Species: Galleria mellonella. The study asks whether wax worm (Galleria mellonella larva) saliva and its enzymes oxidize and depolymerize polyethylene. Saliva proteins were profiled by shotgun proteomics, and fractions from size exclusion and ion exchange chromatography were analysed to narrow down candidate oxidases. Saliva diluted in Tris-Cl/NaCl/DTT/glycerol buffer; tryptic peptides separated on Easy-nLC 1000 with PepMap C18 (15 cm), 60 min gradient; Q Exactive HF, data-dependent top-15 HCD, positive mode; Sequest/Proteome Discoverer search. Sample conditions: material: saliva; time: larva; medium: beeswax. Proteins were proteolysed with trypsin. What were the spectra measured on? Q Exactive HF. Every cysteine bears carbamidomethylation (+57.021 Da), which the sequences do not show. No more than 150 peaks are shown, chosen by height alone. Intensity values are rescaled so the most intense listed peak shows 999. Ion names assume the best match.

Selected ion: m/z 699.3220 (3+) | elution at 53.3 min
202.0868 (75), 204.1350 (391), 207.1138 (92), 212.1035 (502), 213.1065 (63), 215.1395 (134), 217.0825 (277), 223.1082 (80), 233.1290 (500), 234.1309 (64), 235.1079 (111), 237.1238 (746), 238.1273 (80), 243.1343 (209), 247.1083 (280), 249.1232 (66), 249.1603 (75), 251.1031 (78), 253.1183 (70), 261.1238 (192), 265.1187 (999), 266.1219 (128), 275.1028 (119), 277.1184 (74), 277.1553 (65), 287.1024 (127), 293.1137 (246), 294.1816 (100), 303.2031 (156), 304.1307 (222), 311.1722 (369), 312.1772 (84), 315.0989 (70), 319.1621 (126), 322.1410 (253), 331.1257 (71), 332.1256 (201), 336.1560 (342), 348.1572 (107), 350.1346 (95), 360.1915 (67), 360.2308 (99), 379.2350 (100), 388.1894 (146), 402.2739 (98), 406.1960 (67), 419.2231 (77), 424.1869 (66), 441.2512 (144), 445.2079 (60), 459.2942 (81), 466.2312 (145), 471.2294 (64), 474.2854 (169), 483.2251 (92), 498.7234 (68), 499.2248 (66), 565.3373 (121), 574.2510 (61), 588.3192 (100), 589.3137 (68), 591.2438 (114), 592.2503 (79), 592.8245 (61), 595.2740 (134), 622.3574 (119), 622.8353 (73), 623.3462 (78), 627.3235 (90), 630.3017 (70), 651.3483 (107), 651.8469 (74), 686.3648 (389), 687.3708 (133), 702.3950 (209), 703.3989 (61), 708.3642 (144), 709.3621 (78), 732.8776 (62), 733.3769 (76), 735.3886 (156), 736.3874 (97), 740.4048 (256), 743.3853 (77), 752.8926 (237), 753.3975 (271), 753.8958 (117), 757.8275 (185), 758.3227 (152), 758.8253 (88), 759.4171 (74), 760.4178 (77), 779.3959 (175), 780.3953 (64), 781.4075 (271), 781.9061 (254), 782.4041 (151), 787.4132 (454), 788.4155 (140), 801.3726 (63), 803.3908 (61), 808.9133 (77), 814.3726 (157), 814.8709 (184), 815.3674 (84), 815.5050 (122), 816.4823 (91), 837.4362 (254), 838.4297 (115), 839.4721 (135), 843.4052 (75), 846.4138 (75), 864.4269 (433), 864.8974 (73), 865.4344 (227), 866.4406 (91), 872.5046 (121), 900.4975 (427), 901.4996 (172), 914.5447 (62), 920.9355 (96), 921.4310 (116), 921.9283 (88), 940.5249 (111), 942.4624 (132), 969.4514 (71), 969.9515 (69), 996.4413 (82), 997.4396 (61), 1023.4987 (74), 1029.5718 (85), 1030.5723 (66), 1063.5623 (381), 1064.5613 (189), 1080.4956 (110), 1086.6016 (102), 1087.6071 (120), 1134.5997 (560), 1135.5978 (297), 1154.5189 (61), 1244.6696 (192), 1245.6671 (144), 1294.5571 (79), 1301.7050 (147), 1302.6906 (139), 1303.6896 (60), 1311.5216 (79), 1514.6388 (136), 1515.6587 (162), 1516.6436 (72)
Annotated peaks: 204.1350 [y2] | 319.1621 [y3] | 466.2312 [y4] | 595.2740 [y5] | 708.3642 [y6] | 779.3959 [y7] | 942.4624 [y8] | 1294.5571 [y11] | 1514.6388 [y13] | 757.8275 [y13++] | 814.3726 [y14++] | 969.4514 [y17++] | 1154.5189 [b11] | 709.3621 [y6 iso1] | 758.3227 [y13++ iso1] | 758.8253 [y13++ iso2] | 780.3953 [y7 iso1] | 814.8709 [y14++ iso1] | 815.3674 [y14++ iso2] | 969.9515 [y17++ iso1]
Leading candidate: SAPNVIGYTNDYALEFDGK, carrying a sodium ion in place of a proton (+21.982 Da) at an undetermined site 40%